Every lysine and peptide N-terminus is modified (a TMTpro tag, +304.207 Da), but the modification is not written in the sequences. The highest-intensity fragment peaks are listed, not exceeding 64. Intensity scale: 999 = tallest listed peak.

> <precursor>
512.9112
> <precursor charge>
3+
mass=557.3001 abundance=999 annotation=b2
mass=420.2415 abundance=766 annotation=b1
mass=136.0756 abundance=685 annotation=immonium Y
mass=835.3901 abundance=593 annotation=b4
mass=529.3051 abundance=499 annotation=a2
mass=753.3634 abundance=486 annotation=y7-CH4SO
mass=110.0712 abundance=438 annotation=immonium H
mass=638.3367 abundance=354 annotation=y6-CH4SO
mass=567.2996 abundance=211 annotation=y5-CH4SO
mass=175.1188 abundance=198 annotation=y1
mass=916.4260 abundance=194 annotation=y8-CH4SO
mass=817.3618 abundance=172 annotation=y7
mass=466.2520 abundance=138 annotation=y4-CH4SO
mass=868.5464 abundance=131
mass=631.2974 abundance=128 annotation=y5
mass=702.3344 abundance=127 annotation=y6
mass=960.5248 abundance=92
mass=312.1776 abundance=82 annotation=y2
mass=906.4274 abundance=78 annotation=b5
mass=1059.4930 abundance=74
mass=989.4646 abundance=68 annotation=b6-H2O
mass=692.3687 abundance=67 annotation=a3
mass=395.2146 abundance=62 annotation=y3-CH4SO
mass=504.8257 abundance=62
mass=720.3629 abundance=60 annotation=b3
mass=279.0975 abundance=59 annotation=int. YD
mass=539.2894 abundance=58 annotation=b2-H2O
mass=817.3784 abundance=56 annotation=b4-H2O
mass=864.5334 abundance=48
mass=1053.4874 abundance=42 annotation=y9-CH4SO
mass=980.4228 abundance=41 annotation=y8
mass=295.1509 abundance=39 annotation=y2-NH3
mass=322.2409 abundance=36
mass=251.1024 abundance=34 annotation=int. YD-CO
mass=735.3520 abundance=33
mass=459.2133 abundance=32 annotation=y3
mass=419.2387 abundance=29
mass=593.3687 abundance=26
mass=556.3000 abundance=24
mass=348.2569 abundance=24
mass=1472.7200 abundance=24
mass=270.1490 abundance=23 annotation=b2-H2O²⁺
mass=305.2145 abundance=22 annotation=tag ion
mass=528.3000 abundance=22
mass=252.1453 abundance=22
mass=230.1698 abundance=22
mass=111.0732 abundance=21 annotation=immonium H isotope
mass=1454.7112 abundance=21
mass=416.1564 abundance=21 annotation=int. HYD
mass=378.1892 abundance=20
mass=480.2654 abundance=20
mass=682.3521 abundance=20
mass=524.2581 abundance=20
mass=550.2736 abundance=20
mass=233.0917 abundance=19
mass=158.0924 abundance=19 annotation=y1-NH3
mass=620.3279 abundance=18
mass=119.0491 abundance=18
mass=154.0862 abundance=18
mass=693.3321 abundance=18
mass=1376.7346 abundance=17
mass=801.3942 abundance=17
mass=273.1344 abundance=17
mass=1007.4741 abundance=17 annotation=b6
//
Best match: DHYDATAM(ox)HR (99%)
Modifications: oxidation on M8 | Elemental formula: C58[13C]7H98N18[15N]2O21S | Intensity explained: 88% | Backbone bonds with an ion: 9 of 9 | From protein: 26S proteasome non-ATPase regulatory subunit 10 (Psmd10, Q9Z2X2) | Location: 136-145 | Residues the ladder does not order: none

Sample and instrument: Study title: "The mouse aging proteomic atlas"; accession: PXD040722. Taxon: Mus musculus. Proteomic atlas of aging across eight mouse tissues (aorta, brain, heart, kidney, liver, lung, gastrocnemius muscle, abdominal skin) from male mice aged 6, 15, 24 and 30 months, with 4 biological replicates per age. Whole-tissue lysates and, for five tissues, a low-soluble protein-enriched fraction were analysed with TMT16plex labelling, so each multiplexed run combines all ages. Recorded for this sample: strain: C57BL/6J; genotype: wild type; mixed in run: ages 6, 15, 24 and 30 months. Protease used: trypsin. Source instrument: Orbitrap Fusion Lumos.